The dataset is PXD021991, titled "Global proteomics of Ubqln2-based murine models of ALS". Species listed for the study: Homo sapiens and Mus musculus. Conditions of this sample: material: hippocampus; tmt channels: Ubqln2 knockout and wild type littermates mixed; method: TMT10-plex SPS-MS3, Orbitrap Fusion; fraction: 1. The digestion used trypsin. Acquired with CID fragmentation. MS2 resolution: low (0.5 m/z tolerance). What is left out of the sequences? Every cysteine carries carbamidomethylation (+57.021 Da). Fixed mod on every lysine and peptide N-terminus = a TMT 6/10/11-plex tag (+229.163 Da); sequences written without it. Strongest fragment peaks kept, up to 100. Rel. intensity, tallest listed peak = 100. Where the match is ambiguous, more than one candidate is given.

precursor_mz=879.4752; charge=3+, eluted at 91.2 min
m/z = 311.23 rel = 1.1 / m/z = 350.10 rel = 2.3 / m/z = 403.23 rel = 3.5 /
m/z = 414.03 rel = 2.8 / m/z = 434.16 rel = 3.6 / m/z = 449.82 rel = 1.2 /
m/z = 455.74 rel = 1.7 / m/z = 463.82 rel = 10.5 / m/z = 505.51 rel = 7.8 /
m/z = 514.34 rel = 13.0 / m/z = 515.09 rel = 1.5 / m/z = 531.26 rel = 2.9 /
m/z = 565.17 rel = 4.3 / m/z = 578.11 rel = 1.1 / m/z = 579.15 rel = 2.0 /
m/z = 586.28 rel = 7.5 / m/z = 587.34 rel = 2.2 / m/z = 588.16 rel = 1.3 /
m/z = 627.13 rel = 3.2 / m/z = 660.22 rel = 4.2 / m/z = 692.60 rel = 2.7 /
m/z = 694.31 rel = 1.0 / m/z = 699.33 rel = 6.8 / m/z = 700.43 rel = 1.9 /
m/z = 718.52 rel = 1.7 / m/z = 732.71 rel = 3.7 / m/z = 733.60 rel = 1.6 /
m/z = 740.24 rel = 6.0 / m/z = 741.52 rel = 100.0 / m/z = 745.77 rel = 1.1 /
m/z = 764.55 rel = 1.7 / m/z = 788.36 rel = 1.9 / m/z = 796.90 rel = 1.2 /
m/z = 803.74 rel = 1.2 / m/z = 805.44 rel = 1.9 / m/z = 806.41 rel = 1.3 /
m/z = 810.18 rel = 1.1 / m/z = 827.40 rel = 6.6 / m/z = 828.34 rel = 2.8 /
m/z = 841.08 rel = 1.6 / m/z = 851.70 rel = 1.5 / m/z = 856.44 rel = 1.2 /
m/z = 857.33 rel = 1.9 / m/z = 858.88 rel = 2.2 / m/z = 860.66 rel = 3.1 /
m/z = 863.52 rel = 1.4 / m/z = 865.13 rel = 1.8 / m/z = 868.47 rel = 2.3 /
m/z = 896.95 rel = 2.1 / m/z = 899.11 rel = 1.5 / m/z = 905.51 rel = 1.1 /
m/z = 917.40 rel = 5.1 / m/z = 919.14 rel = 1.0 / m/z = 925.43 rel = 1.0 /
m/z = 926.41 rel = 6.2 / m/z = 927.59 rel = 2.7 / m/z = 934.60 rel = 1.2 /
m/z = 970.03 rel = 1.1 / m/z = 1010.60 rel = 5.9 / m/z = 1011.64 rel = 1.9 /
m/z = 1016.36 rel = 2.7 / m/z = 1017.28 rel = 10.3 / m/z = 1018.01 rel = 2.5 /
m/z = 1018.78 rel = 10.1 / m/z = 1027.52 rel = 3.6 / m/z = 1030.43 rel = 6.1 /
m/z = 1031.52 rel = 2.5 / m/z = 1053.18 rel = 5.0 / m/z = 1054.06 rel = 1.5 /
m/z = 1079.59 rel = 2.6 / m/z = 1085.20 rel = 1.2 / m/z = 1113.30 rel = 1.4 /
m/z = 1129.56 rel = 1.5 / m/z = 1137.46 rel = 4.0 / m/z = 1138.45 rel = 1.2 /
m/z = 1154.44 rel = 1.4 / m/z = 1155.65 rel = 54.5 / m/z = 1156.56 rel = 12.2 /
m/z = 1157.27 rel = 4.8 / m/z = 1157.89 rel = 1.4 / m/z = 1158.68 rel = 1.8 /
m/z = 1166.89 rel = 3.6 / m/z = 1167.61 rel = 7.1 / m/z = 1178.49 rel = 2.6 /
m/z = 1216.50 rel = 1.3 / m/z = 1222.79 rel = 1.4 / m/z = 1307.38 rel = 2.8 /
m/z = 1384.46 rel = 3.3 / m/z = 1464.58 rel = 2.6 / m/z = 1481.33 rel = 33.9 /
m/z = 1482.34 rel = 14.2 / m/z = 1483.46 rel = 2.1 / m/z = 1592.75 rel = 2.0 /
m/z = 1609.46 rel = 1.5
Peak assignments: 403.23 y3, 463.82 b7++, 514.34 b8++, 531.26 y4, 565.17 y9++, 586.28 b4, 587.34 b4 isotope, 660.22 y5, 699.33 b5, 700.43 b5 isotope, 741.52 y13++, 827.40 b6, 828.34 b6 isotope, 860.66 b15++, 917.40 y7, 926.41 b7, 927.59 b7 isotope, 1017.28 y18-H2O++ or y18-NH3++, 1027.52 b8, 1030.43 y8, 1031.52 y8 isotope, 1155.65 y21++ or b9
Assignment: PSTAIQVTQPPASVLEQEQVER [99%]
Mods: only the fixed ones
Monoisotopic mass: 2635.4020 Da
Error: +0.7 ppm
Matched intensity: 54%
Protein: Microtubule-associated protein 1A (Map1a, Q9QYR6)
Protein positions: 569-590
Organism: Mus musculus
Measured neutral mass: 2635.404 Da
Order not shown by the fragments: P1-A4, P10-S13, E16-Q17, V20-R22